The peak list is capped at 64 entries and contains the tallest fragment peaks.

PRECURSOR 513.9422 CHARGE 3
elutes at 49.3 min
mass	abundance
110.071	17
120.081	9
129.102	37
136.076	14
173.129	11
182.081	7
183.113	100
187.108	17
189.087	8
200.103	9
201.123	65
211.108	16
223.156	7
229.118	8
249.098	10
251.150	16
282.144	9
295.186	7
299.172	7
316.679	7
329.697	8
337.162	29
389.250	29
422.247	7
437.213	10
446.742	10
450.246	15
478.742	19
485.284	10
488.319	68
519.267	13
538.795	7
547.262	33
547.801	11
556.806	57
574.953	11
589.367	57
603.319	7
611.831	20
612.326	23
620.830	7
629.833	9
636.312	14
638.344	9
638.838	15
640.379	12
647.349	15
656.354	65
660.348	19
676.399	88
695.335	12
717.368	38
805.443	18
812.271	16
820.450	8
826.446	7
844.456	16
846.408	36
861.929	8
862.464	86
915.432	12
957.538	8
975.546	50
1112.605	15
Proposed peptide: EVAQHLGESTVRTI, probability 99%
Calculated mass: 1538.8053 Da; Explained intensity: 70%; Cleavages seen: 10 of 13; Protein match: ATP synthase F(1) complex subunit beta, mitochondrial (ATP5F1B, P06576)
Explained peaks:
ion	m/z
y(3)	389.250
y(4)	488.319
y(5)	589.367
y(5) 2+	295.186
y(6)	676.399
y(7)	805.443
y(8)	862.464
y(9)	975.546
y(10)	1112.605
y(10) 2+	556.806
y(11) 2+	620.830
y(12) 2+	656.354
b(2)	229.118
y(6)-H2O 2+	329.697
y(8)-H2O	844.456
y(9)-H2O	957.538
y(10)-H2O 2+	547.801
y(11)-H2O 2+	611.831
y(11)-NH3 2+	612.326
y(12)-H2O 2+	647.349
b(2)-H2O	211.108
b(3)-H2O	282.144
b(5)-H2O	547.262
b(6)-H2O	660.348
b(7)-H2O	717.368
b(8)-H2O	846.408
a(2)	201.123
int ST	189.087
int AQ	200.103
int HL-CO	223.156
int HL	251.150
int VAQ	299.172
int AQH	337.162
int HLGE	437.213
int AQHL	450.246
immonium H	110.071

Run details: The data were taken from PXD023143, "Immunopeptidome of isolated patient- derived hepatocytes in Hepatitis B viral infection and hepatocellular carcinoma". Sample origin: Homo sapiens. The sample: extract: HLA-I bound peptides (immunoprecipitation). Digestion enzyme: none used. The measurements used Orbitrap Fusion Lumos as the mass spectrometer and HCD for fragmentation.